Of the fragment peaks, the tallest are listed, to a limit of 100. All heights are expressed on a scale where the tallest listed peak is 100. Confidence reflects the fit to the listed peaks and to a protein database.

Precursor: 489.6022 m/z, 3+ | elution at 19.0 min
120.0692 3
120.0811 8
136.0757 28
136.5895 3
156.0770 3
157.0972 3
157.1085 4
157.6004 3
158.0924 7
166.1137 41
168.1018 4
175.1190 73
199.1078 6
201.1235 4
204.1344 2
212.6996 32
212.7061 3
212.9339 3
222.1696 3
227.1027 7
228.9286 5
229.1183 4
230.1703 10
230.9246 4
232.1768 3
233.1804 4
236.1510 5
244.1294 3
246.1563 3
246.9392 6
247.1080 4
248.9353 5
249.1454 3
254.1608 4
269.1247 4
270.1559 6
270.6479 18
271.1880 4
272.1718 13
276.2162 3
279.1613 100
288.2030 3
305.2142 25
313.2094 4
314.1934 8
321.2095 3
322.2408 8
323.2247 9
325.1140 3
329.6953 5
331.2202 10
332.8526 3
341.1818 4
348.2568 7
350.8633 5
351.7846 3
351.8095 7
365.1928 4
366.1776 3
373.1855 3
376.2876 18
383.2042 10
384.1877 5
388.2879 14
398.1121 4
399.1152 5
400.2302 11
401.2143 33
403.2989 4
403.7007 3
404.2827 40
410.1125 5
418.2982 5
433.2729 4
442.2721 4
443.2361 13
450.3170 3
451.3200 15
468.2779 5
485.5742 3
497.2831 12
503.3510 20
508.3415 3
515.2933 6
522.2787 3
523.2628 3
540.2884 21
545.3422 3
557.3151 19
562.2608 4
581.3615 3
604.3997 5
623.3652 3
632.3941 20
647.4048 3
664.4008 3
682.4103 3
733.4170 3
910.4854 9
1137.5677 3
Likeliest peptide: [TMTpro]-VVEYDPERR (0.95)
Molecular formula: C58[13C]7H104N16[15N]2O20
Monoisotopic mass: 1465.7850 Da
Intensity explained: 58%
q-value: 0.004
Protein match: H/ACA ribonucleoprotein complex subunit DKC1 (Dkc1, P40615)
Location: 205-213
Order taken from the database: Y4-D5, P6-E7
Fragment assignments:
Imm-Y: 136.0757
y1-H2O: 157.1085
y2-NH3^2: 157.6004
y1-NH3: 158.0924
y2^2: 166.1137
y1: 175.1190
PE-CO internal: 199.1078
VE-CO internal: 201.1235
PE internal: 227.1027
VE internal: 229.1183
y4-H2O^2: 270.1559
y4-NH3^2: 270.6479
y4^2: 279.1613
cleaved tag: 305.2142
y2-H2O: 313.2094
y2-NH3: 314.1934
y2: 331.2202
PER-H2O internal: 365.1928
a1: 376.2876
PER internal: 383.2042
b1: 404.2827
y3-NH3: 443.2361
b2: 503.3510
y4-NH3: 540.2884
y4: 557.3151
a3: 604.3997
b3: 632.3941
b5: 910.4854

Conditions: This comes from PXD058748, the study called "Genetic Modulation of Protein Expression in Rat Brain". The specimen is from Rattus norvegicus. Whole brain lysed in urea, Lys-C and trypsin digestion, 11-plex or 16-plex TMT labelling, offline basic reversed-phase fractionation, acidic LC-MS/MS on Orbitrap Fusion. Proteins were digested with trypsin. Data were collected with HCD fragmentation on Orbitrap Fusion.